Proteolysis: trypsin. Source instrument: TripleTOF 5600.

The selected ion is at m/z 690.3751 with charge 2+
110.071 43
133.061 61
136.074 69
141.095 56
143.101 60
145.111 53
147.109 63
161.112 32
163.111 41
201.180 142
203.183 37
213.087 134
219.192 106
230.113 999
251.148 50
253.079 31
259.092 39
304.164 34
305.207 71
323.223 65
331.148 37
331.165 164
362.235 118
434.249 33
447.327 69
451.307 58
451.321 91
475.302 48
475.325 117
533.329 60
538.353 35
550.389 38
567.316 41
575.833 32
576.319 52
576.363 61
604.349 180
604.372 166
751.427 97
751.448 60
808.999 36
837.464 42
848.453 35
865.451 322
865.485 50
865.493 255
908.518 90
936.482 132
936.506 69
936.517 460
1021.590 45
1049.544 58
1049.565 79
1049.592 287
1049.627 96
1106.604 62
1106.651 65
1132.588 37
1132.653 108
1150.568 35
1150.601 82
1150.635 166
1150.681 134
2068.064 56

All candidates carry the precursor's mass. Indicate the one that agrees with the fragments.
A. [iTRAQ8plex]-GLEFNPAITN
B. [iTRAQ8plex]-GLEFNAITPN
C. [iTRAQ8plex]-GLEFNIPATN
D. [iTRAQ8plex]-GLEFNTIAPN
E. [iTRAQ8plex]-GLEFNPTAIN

[iTRAQ8plex]-GLEFNAITPN, labeled B.

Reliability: 99%
Fragment ions: y1 +N 133.06; y2 +P 230.11; y3 +T 331.17; b1 +[iTRAQ8plex]-G 362.24; b2 +L 475.33; b3 +E 604.37; b4 +F 751.43; b5 +N 865.49; b6 +A 936.51; b7 +I 1049.59; b8 +T 1150.64; y2-17 213.09; b5-17 848.45; a2 447.33; a3 576.36; a6 908.52